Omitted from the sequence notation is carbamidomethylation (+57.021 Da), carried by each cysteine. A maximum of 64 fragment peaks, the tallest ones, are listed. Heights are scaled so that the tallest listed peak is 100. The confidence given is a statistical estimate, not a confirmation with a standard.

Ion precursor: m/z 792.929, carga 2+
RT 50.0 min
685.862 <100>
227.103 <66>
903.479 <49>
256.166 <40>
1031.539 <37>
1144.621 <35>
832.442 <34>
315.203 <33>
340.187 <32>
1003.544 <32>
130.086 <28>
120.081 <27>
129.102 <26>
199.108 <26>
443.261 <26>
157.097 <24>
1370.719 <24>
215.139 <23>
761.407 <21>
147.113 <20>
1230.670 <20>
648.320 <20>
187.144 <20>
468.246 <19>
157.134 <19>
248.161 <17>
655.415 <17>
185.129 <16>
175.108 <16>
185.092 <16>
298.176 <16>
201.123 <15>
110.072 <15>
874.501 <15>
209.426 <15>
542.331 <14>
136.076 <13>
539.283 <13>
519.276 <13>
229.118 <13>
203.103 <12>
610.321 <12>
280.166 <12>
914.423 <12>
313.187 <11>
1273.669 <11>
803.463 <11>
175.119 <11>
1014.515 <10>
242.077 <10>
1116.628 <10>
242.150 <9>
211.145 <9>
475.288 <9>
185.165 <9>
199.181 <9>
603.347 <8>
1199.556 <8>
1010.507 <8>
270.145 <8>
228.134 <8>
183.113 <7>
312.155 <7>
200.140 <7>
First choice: LTPELQAAIEAAETK - high, 99%
Mods: none; Calculated mass: 1583.8407 Da; Matched intensity: 46%; From protein: Transcriptional accessory protein (tex, Q0KBQ7); Location: 89-103; Protein's organism: Cupriavidus necator; Order taken from the database: L1-T2, A11-E13
Annotation:
685.86 y13++
903.48 y9
1031.54 y10
1144.62 y11
832.44 y8
340.19 int PEL
130.09 y1-NH3
129.10 y1-H2O
1370.72 y13
215.14 b2
761.41 y7
147.11 y1
648.32 y6
187.14 a2
468.25 int PELQ
248.16 y2
539.28 int PELQA
519.28 y5
610.32 int PELQAA
313.19 int LQA
1273.67 y12
1014.52 y10-NH3
Further peaks fit a co-eluting peptide: GVVVNIEATVQSIQK, charge 2, m/z 792.95; its peaks: b2 157.10, b3 256.17, y4 475.29, y5 603.35, y7 803.46, y8 874.50, y9 1003.54, y10 1116.63, y11 1230.67

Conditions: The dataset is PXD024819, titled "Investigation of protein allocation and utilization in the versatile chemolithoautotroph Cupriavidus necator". Taxonomy: Cupriavidus necator H16. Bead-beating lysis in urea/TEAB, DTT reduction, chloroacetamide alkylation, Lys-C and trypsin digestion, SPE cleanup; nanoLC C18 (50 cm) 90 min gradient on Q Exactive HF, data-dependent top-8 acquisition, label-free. Recorded for this sample: strain: H16 (DSM 428); genome: GCA_000009285.2; material: whole cells; setting: chemostat steady state; medium: minimal medium, ammonium limitation (fructose carbon source); dilution rate: 0.20 per hour. The digest was prepared with trypsin. Instrument: Q Exactive HF, HCD.